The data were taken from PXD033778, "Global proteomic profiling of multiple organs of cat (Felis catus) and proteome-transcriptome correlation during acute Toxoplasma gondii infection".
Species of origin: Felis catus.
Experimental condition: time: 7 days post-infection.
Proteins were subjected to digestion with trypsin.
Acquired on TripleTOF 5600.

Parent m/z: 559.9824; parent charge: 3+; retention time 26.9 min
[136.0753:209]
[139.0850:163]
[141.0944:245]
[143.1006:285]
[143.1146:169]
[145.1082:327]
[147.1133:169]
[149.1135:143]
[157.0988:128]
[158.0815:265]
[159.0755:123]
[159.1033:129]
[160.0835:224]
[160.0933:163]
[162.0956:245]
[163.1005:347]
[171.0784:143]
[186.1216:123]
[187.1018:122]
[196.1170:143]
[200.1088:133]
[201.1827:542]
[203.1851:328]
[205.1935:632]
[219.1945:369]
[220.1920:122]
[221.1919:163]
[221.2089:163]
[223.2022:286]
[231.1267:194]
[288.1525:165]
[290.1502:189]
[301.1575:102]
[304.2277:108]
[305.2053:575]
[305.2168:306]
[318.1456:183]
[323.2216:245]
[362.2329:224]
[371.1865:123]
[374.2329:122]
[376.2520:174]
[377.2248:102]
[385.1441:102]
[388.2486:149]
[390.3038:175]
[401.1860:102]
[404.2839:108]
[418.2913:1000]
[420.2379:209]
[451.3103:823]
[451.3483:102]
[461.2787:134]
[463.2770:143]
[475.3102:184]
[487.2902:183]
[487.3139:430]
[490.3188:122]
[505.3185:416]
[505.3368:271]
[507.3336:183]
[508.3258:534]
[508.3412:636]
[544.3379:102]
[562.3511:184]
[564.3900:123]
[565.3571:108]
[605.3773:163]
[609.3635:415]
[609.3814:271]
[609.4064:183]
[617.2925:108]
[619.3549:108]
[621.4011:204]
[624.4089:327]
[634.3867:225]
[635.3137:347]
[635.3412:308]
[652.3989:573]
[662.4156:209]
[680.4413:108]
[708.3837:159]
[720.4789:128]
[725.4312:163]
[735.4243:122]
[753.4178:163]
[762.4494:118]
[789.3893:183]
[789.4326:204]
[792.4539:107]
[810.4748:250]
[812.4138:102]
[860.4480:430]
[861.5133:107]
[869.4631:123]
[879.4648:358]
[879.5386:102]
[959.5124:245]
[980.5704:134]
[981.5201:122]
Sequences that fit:
1. (itraq8)-ISFTGSTATGK(itraq8): favoured
Observed mass: 1676.925 Da
Ions assigned: 390.3038 [a1+], 418.2913 [b1+], 451.3103 [y1+], 487.3139 [b2-H2O+], 505.3368 [b2+], 508.3412 [y2+], 609.3814 [y3+], 624.4089 [a3+], 634.3867 [b3-H2O+], 652.3989 [b3+], 662.4156 [y4-H2O+], 735.4243 [b4-H2O+], 792.4539 [b5-H2O+], 810.4748 [b5+]